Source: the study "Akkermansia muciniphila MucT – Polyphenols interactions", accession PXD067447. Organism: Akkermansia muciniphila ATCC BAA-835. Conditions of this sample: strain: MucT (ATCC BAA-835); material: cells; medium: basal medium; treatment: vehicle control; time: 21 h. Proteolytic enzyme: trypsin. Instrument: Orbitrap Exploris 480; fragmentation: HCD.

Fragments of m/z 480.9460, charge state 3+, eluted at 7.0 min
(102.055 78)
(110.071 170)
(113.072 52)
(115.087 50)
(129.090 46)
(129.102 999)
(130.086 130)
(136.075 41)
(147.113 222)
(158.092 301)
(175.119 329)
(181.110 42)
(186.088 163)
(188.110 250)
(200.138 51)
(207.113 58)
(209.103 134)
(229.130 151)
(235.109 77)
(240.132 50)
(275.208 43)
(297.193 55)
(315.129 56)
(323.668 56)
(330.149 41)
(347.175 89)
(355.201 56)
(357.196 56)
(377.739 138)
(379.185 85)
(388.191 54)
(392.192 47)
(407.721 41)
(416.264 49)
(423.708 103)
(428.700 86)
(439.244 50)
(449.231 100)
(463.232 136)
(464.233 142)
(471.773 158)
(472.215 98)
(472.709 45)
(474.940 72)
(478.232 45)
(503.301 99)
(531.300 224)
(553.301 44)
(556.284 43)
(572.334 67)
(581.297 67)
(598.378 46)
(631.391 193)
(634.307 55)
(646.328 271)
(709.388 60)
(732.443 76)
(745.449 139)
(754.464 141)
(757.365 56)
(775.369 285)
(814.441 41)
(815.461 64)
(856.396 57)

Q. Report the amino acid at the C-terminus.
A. Arginine, symbol R.

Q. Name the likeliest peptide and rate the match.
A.
1. MRHGVKTSKLQR	0.99

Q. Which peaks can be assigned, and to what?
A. {"y1": 175.12, "y3": 416.26, "y5": 631.39, "y6": 732.44, "b5": 581.30, "b6": 709.39, "b6^2": 355.20, "b8^2": 449.23, "y1-17": 158.09, "a5": 553.30, "precursor-18^3": 474.94, "Imm-H": 110.07}